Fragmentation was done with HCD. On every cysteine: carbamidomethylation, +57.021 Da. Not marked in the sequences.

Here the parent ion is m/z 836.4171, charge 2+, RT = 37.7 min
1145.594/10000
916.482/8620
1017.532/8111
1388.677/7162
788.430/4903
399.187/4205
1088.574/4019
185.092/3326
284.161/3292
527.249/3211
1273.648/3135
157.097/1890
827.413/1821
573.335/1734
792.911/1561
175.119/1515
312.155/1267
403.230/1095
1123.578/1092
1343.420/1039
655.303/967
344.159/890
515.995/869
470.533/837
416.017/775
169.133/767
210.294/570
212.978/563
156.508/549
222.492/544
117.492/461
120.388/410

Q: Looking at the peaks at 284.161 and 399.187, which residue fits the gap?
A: The gap equals 115.026 and corresponds to aspartate (D), which has a residue mass of 115.027.

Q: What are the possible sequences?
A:
1) SPVDQGATGASQGLLDR: 99%

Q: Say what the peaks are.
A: 1145.594 [y12], 916.482 [y9], 1017.532 [y10], 1388.677 [y14], 788.430 [y7], 399.187 [b4], 1088.574 [y11], 185.092 [b2], 284.161 [b3], 527.249 [b5], 1273.648 [y13], 157.097 [a2], 827.413 [p-H2O^2+], 573.335 [y5], 175.119 [y1], 312.155 [int(PVD)], 403.230 [y3], 655.303 [b7], 344.159 [int(GASQ)]

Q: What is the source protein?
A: Syndecan-1 (SDC1, P18827), residues 233 to 249.

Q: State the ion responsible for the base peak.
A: Assignment for m/z 1145.594: y12, i.e. the last 12 residues (GATGASQGLLDR), charge 1+.

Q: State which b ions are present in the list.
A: b2, b3, b4, b5 and b7.

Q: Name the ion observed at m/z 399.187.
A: The ion b4 accounts for m/z 399.187: the first 4 residues (SPVD), charge 1+.